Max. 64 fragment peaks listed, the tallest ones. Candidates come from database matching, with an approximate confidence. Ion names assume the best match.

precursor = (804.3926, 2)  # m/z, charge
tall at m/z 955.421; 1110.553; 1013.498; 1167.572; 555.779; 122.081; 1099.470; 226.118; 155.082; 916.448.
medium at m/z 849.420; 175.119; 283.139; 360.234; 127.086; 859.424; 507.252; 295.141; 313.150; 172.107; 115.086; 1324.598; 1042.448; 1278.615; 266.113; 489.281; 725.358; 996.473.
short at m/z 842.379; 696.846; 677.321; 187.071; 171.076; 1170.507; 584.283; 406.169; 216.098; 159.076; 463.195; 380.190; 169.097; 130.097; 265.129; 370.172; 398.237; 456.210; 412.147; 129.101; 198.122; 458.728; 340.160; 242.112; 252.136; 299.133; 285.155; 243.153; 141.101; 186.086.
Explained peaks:
  175.119 y1
  360.234 y3
  489.281 y4
  859.424 y8
  916.448 y9
  458.728 y9²⁺
  1013.498 y10
  507.252 y10²⁺
  1110.553 y11
  555.779 y11²⁺
  1167.572 y12
  584.283 y12²⁺
  696.846 y14²⁺
  725.358 y15²⁺
  159.076 b2
  216.098 b3
  313.150 b4
  996.473 y10-NH3
  1278.615 y13-NH3
  295.141 b4-H2O
  285.155 a4
  127.086 int GP-CO
  155.082 int GP
  186.086 int QG
  187.071 int GE
  198.122 int PQ-CO
  226.118 int PQ
  242.112 int GPS
  252.136 int GPP
  283.139 int GPQ
  299.133 int GPSG
  340.160 int GPQG
  380.190 int PQGP
Proposed peptides: {"SAGPQGPPGPSGEEGKR": "99%"}
PTMs: none; Calculated monoisotopic mass: 1606.7699 Da; Share of listed intensity explained: 65%; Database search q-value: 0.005; Taxon: Homo sapiens; Measured neutral mass: 1606.771 Da; Residues the ladder does not order: S1-A2, P10-E13, G15-K16

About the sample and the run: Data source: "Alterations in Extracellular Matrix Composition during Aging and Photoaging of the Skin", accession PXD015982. Sample species: Homo sapiens. The study examines how intrinsic aging and photoaging change the proteomic composition of the human dermal extracellular matrix. Skin from six donors in two groups (likely young and aged) was sampled at the hip, the inner arm (sun-protected) and the forearm (sun-exposed). Each sample was split into sequential cellular, soluble ECM and insoluble ECM fractions, which were analysed separately. Sample conditions: material: skin, hip; extract: insoluble ECM fraction (CNBr digest). Digested with trypsin. Which instrument? LTQ Orbitrap Velos.